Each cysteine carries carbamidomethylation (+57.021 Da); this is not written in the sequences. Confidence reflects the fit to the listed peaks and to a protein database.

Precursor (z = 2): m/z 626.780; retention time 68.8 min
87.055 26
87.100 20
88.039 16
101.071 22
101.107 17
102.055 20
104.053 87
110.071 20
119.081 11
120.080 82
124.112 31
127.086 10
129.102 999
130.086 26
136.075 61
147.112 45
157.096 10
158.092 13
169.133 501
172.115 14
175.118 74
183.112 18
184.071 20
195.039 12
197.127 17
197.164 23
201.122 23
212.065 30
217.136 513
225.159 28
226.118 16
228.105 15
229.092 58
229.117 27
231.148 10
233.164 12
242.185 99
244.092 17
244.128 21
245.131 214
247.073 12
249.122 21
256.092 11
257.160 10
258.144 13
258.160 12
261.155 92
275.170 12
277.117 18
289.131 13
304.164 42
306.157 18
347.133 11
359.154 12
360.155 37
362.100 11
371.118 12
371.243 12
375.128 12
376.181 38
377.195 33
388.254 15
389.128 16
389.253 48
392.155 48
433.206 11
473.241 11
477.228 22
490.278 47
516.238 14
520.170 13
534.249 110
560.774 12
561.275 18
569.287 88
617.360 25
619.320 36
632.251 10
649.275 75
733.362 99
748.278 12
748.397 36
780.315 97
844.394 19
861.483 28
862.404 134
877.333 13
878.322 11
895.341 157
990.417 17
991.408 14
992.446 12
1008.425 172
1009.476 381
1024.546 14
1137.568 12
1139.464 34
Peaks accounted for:
- Imm-N, 87.055
- Imm-D, 88.039
- Imm-K, 101.107
- Imm-M, 104.053
- y1-H2O, 129.102
- y1-NH3, 130.086
- y1, 147.112
- a2, 217.136
- y2-NH3, 244.128
- b2, 245.131
- y2, 261.155
- y3-NH3, 359.154
- MLD internal, 360.155
- DMD internal, 362.100
- y3, 376.181
- DGTD internal, 389.128
- b4, 473.241
- y4, 477.228
- y5-H2O, 516.238
- y5, 534.249
- y6-NH3, 632.251
- y6, 649.275
- y7, 780.315
- y8-H2O, 877.333
- y8-NH3, 878.322
- y8, 895.341
- y9-H2O, 990.417
- y9, 1008.425
- y10, 1139.464
Likeliest peptide: LMLDMDGTDNK [confident, 99%]
Formula: C50H85N13O20S2 | Theoretical neutral mass: 1251.5475 Da | Matched intensity: 52% | Neutral mass: 1251.545 Da
Apparently also in the isolation window: LKFENELAMR/2 at m/z 625.83, with y1 175.118, b2 242.185, y2 306.157, y3 377.195, b3 389.253, y4 490.278, y5 619.320, y6 733.362, y7 862.404, y8 1009.476, y9 1137.568

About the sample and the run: The sample was prepared from Sparus aurata. Peptides were generated by digestion with trypsin. Spectra were acquired on Q Exactive.